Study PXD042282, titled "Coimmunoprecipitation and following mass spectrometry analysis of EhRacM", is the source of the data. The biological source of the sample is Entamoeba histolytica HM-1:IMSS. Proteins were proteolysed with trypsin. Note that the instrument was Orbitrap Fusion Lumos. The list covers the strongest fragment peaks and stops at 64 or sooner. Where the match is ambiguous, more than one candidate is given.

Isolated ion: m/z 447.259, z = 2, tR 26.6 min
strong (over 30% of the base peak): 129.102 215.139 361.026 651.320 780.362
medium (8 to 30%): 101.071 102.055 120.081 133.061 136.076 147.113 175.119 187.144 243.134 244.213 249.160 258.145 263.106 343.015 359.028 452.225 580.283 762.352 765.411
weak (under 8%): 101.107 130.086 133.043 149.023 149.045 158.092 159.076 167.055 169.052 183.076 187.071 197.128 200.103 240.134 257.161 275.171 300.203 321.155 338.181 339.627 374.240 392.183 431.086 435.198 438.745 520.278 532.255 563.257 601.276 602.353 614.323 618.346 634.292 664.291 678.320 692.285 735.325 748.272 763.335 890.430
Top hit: KYDIVQK
ID confidence: 90%
Modified residues: none; Formula: C41H68N10O12; Cleavages seen: 5 of 6; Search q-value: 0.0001; Precursor neutral mass: 892.503 Da
Interpreted peaks:
- 147.113: y1
- 275.171: y2
- 374.240: y3
- 602.353: y5
- 765.411: y6
- 520.278: b4
- 129.102: y1-H2O
- 130.086: y1-NH3
- 257.161: y2-H2O
- 258.145: y2-NH3
- 101.107: a1
- 438.745: precursor-NH3++
- 101.071: imm(Q)
- 136.076: imm(Y)